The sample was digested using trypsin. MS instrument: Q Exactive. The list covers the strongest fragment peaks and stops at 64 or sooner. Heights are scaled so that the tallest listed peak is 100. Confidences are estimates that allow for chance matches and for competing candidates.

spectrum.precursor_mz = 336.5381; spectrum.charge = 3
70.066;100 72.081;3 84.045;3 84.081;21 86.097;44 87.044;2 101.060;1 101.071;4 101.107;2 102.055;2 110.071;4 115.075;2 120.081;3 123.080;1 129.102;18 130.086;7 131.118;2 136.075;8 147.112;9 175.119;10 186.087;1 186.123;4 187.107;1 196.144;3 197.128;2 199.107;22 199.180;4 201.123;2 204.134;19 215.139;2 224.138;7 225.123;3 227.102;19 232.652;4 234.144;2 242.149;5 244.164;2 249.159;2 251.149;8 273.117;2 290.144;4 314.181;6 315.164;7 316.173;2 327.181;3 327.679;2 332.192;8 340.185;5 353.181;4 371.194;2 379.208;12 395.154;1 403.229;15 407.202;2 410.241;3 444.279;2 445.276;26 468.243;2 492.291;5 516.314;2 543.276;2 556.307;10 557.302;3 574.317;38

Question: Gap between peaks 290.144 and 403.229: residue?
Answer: For a gap of 113.085, the match is leucine or isoleucine (L/I), with residue mass 113.084.

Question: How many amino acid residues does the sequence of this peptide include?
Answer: Number of residues: 8.

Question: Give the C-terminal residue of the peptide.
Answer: R, arginine.

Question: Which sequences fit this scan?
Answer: IHQILLDR (confidence 99%)

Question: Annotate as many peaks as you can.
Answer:
- immonium Q-NH3, 84.05
- immonium L/I, 86.10
- immonium Q, 101.07
- immonium H, 110.07
- y1, 175.12
- b2, 251.15
- y2-NH3, 273.12
- y2, 290.14
- b3, 379.21
- y3, 403.23
- b4, 492.29
- y4, 516.31